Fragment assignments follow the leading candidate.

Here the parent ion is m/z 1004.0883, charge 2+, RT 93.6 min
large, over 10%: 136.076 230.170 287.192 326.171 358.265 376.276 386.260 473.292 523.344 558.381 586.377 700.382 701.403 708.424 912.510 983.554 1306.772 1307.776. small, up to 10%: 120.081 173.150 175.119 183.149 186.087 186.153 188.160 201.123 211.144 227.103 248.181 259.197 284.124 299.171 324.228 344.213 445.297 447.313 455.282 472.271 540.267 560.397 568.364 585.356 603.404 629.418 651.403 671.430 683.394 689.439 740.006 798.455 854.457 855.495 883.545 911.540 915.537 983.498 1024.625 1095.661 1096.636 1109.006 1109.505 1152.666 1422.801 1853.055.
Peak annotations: immonium F at 120.08 | internal-PI-CO at 183.15 | internal-GQ at 186.09 | internal-SL at 201.12 | internal-PI at 211.14 | whole tag at 230.17 | a1 at 259.20 | b1 at 287.19 | internal-PIL at 324.23 | internal-LDP at 326.17 | a2 at 358.27 | y1 at 376.28 | b2 at 386.26 | a3 at 445.30 | b3-H2O at 455.28 | b3 at 473.29 | y2 at 523.34 | a4 at 558.38 | b4-H2O at 568.36 | b4 at 586.38 | y3 at 651.40 | b5-H2O at 683.39 | b5 at 701.40 | y4 at 708.42 | b6 at 798.46 | y5 at 855.50 | a7 at 883.55 | b7 at 911.54 | y6 at 912.51 | y7 at 983.55 | b8 at 1024.63 | b9 at 1095.66 | y8 at 1096.64 | y10 at 1306.77 | y10 M+1 at 1307.78
Rank 1: (tmt)-GVSLDPILAGFGQFK(tmt) (confidence 99%)
Mods: a TMT 6/10/11-plex tag on the N-terminus and a TMT 6/10/11-plex tag on K15; Formula: C89[13C]8H153N19[15N]2O24; Share of listed intensity explained: 79%; Bonds covered: 14 of 14; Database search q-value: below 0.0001; Protein match: Iron deficiency-induced protein A (idiA, Q31L64); Species: Synechococcus elongatus; Measured neutral mass: 2006.162 Da

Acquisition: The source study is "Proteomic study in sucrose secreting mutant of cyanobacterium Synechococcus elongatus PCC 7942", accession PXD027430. Taxon: Synechococcus elongatus PCC 7942 = FACHB-805. Sample conditions: strain: PCC 7942. The enzyme used for digestion was trypsin. MS used: Q Exactive HF.